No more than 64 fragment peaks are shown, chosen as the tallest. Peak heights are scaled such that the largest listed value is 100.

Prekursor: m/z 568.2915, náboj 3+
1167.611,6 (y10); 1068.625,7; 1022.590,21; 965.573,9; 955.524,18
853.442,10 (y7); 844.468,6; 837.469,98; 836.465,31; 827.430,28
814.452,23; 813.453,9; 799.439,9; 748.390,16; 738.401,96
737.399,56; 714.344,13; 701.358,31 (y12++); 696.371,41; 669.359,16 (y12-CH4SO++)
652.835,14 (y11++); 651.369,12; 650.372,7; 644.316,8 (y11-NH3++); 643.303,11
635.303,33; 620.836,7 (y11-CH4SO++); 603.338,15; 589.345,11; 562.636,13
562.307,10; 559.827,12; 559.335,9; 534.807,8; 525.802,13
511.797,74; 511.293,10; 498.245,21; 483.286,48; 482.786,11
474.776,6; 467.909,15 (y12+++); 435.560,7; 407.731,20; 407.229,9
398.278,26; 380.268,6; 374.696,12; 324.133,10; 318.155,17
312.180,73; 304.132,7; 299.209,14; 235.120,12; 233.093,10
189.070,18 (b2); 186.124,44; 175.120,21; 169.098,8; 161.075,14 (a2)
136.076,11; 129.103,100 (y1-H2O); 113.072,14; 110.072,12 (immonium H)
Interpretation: GMLPHNSLGAQM[+15.9949]FRK (90%)
Mods: oxidation on M12 | Molecular formula: C73H119N23O20S2 | Calculated mass: 1701.8443 Da | Precursor error: +4.9 ppm | Matched intensity: 18% | Bonds covered: 5 of 14 | Precursor neutral mass: 1701.853 Da | Stretches of unproven order: G1-M2, N6-L8, G9-K15
Likely interfering peptide: IGKVSNTFLR (2+, m/z 567.84): y1 175.120, b3 299.209, b4 398.278, y6 737.399, y7 836.465

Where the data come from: Origin (species): Acididesulfobacillus acetoxydans. The sample: strain: DSM 29876; material: cells; medium: anoxic basal medium with glycerol and yeast extract; time: mid-exponential phase; treatment: sulfate as electron acceptor (20 mM sulfate). The enzyme used for digestion was trypsin. Acquired on Orbitrap Exploris 480 with HCD.